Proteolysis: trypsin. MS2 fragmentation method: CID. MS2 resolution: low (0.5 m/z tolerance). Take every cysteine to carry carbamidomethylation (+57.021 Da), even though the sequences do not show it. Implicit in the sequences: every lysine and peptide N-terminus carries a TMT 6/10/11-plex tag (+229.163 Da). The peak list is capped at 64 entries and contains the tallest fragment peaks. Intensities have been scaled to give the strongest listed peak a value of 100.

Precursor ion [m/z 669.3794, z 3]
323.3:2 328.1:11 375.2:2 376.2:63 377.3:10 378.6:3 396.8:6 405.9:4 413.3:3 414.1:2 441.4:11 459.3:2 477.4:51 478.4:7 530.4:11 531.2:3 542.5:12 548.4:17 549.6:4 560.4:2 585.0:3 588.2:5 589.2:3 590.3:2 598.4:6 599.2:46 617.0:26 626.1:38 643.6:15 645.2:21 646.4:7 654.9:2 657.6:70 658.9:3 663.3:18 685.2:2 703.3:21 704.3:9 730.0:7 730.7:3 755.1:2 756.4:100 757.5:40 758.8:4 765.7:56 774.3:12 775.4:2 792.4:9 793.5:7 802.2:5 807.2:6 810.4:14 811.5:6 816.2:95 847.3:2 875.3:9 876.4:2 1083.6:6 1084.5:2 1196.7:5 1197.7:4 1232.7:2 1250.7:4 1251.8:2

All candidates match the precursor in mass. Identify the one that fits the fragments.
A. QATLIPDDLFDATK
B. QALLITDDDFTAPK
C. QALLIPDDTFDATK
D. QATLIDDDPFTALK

(A)
Matches (b and y ions) = 13 for A, 6 for B, 8 for C and 7 for D.

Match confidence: confident, 99%
Peak identities:
- y1, 376.2
- y2, 477.4
- y3, 548.4
- y5, 810.4
- y5^2, 405.9
- y9, 1250.7
- y9^2, 626.1
- b4, 643.6
- b5, 756.4
- b8, 1083.6
- b8^2, 542.5
- b9, 1196.7
- b9^2, 599.2
- b12^2, 765.7
- b13^2, 816.2
- y2-H2O, 459.3
- y5-H2O, 792.4
- y9-H2O^2, 617.0
- b3 or y3-H2O, 530.4
- y1 iso1, 377.3
- y2 iso1, 478.4
- b5 iso1, 757.5
- y5 iso1, 811.5
- b8 iso1, 1084.5
- b9 iso1, 1197.7
- y9 iso1, 1251.8